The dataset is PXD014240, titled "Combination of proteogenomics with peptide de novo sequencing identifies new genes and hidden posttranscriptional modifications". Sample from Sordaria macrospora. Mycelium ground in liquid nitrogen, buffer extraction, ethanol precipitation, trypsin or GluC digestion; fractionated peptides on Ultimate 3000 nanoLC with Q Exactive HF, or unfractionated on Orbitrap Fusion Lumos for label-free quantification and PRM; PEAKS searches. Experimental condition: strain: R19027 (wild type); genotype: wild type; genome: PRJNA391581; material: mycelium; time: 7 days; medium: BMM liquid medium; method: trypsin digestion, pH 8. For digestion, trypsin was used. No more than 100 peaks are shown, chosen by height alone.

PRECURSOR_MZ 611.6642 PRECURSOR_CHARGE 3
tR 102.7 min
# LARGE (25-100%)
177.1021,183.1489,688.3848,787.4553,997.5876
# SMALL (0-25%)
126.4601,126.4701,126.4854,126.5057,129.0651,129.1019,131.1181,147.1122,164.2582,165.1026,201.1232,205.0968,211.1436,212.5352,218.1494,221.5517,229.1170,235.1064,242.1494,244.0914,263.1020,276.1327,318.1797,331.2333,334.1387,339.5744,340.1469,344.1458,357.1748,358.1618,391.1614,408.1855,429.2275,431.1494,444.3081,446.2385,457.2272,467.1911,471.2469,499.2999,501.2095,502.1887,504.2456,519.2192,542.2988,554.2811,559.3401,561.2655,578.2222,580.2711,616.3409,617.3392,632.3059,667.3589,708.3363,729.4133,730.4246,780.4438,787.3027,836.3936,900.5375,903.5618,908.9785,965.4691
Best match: GFIQDFQPIVEDIIAK (0.99)
Modifications: none
Molecular formula: C86H133N19O25
Calculated monoisotopic mass: 1831.9720 Da
Backbone bonds with an ion: 13 of 15
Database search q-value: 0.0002
Protein's organism: Sordaria macrospora
Observed mass: 1831.971 Da
Fragment matches:
| m/z | ion |
|---|---|
| 129.1019 | y(1)-18 |
| 147.1122 | y(1) |
| 177.1021 | a(2) |
| 183.1489 | internal PI-28 |
| 201.1232 | y(2)-17 |
| 205.0968 | b(2) |
| 211.1436 | internal PI |
| 218.1494 | y(2) |
| 229.1170 | internal VE |
| 235.1064 | internal DF-28 |
| 242.1494 | internal IQ |
| 244.0914 | internal QD |
| 263.1020 | internal DF |
| 276.1327 | internal FQ |
| 318.1797 | b(3) |
| 331.2333 | y(3) |
| 340.1469 | internal EDI-18 |
| 344.1458 | internal VED |
| 357.1748 | internal IQD |
| 358.1618 | internal EDI |
| 391.1614 | internal QDF |
| 446.2385 | b(4) |
| 457.2272 | internal IVED |
| 471.2469 | internal EDII |
| 499.2999 | y(9)^2+ |
| 504.2456 | internal FIQD |
| 519.2192 | internal QDFQ |
| 554.2811 | internal PIVED |
| 559.3401 | y(5) |
| 561.2655 | b(5) |
| 688.3848 | y(6) |
| 708.3363 | b(6) |
| 787.4553 | y(7) |
| 836.3936 | b(7) |
| 900.5375 | y(8) |
| 997.5876 | y(9) |